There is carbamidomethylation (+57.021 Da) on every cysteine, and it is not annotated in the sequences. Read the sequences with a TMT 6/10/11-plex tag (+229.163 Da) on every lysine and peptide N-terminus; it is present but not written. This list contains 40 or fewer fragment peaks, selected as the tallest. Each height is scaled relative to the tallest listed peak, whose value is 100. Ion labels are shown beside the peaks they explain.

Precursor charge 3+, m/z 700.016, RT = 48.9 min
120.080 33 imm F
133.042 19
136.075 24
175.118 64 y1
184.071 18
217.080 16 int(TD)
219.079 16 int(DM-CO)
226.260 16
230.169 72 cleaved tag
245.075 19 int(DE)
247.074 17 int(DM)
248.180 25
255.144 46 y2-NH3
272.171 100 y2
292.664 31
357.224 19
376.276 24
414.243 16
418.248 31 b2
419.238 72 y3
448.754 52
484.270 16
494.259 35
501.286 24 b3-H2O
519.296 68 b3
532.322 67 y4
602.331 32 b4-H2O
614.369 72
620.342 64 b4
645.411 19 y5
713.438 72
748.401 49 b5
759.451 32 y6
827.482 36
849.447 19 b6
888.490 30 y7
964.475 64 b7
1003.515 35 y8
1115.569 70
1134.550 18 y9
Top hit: STTTQTDMDENILFPR
Match probability: 99%
Mods: only the fixed ones
Molecular formula: C86[13C]4H145N22[15N]O32S
Theoretical neutral mass: 2097.0251 Da
Explained intensity: 65%
Backbone bonds with an ion: 14 of 15
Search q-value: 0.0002
Observed mass: 2097.026 Da
Residues the ladder does not order: S1-T2

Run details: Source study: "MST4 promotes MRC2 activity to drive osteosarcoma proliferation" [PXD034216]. Species: Homo sapiens. Recorded for this sample: strain: SaOS-2; material: osteosarcoma cells; tmt mix: MST4 overexpression and empty vector control, three replicates each. Digestion enzyme: trypsin. Instrument: Orbitrap Fusion, HCD.